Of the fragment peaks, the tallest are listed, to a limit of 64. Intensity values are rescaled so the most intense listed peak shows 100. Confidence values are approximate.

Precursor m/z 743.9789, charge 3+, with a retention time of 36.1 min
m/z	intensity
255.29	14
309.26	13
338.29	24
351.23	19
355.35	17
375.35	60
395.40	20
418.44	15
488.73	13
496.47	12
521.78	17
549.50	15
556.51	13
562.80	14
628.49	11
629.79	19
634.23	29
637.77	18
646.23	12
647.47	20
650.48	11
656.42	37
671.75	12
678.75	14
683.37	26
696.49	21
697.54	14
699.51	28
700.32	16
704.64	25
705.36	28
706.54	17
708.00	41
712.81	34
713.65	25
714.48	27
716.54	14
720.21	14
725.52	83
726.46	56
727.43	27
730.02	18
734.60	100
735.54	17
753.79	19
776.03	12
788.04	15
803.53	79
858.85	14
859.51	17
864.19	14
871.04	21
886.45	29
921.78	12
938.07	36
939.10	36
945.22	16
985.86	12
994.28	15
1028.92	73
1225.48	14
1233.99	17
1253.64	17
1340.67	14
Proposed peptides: {"STTSNSM[Oxidation]TLADC[Carbamidomethyl]AAFC[Carbamidomethyl]TGYR": "90%"}
Calculated mass: 2228.9137 Da
Matched intensity: 23%
Bond coverage: 6 of 19
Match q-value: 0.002
Measured neutral mass: 2228.915 Da
Interpreted peaks:
255.29	14	unassigned
309.26	13	unassigned
338.29	24	y2
351.23	19	unassigned
355.35	17	unassigned
375.35	60	unassigned
395.40	20	y3
418.44	15	unassigned
488.73	13	unassigned
496.47	12	y4
521.78	17	unassigned
549.50	15	unassigned
556.51	13	unassigned
562.80	14	unassigned
628.49	11	unassigned
629.79	19	unassigned
634.23	29	unassigned
637.77	18	unassigned
646.23	12	unassigned
647.47	20	unassigned
650.48	11	unassigned
656.42	37	y5
671.75	12	unassigned
678.75	14	unassigned
683.37	26	unassigned
696.49	21	unassigned
697.54	14	unassigned
699.51	28	unassigned
700.32	16	unassigned
704.64	25	unassigned
705.36	28	unassigned
706.54	17	unassigned
708.00	41	unassigned
712.81	34	unassigned
713.65	25	unassigned
714.48	27	b14++
716.54	14	unassigned
720.21	14	unassigned
725.52	83	b7
726.46	56	unassigned
727.43	27	unassigned
730.02	18	unassigned
734.60	100	unassigned
735.54	17	unassigned
753.79	19	y13++
776.03	12	unassigned
788.04	15	b15++
803.53	79	y6
858.85	14	unassigned
859.51	17	unassigned
864.19	14	unassigned
871.04	21	unassigned
886.45	29	unassigned
921.78	12	unassigned
938.07	36	b18-H2O++
939.10	36	unassigned
945.22	16	unassigned
985.86	12	unassigned
994.28	15	unassigned
1028.92	73	unassigned
1225.48	14	unassigned
1233.99	17	unassigned
1253.64	17	unassigned
1340.67	14	unassigned

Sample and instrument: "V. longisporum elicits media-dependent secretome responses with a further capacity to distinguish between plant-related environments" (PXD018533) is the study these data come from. Derived from Verticillium longisporum. The sample: strain: Vl43; material: culture supernatant (exoproteome); medium: simulated xylem medium; time: 4 days in test medium after 4 days pre-culture. The protease used was trypsin. Tandem mass spectra were obtained on LTQ Orbitrap Velos by means of CID fragmentation. Fragments were measured at unit resolution, so match them within 0.5 m/z.